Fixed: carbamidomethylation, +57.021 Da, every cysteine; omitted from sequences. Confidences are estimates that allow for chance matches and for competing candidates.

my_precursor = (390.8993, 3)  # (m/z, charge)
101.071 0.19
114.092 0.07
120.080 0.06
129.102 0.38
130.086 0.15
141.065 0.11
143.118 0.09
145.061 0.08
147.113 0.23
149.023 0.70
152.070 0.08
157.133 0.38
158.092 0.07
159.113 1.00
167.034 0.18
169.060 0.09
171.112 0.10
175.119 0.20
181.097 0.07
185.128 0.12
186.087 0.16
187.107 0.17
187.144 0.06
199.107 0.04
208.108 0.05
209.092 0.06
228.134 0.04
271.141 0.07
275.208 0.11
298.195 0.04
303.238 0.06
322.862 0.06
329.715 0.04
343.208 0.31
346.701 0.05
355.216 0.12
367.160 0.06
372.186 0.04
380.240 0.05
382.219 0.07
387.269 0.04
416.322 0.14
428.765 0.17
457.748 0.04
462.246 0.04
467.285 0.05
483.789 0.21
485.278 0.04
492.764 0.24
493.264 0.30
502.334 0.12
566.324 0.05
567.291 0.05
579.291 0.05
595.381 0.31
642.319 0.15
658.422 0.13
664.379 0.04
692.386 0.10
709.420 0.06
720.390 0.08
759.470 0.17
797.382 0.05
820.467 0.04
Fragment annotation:
- 101.071: imm(Q)
- 129.102: y1-H2O
- 130.086: y1-NH3
- 147.113: y1
- 159.113: a2
- 187.107: b2
- 271.141: GVN internal
- 275.208: y2
- 329.715: y6++
- 372.186: TGVN internal
- 380.240: y7++
- 428.765: y8++
- 483.789: y9-H2O++
- 502.334: y4
- 658.422: y6
- 759.470: y7
Proposed peptides:
1) SVQPTGVNIKK, 0.99
Calculated monoisotopic mass: 1169.6768 Da | Matched intensity: 37% | Cleavages seen: 7 of 10 | Neutral mass: 1169.676 Da | Order not fixed by the main ion series: S1-V2, G6-V7, N8-I9

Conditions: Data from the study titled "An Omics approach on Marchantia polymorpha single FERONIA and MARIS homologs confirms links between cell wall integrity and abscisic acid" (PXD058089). The material is from Marchantia polymorpha. Sample details: run type: fraction series; material: thallus with rhizoids; pooled conditions: Tak-1, Tak-2, Mpfer-1, Mpmri-1; extract: strong cation exchange fractionation; fraction: SCX fraction 8. The proteins were cleaved with trypsin. Tandem mass spectra were obtained on Q Exactive Plus by means of HCD fragmentation.